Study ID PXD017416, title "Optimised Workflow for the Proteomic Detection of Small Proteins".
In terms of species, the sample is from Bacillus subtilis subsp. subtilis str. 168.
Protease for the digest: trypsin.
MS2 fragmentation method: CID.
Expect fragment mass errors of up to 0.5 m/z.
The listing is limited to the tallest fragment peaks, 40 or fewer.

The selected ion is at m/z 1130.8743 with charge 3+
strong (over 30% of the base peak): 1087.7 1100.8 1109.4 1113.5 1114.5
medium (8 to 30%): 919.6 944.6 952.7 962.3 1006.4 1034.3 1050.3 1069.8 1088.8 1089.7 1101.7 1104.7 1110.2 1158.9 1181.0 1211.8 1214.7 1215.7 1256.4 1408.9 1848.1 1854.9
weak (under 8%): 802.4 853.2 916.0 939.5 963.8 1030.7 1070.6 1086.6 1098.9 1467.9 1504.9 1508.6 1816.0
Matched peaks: no ion series assigned
Assignment: unassigned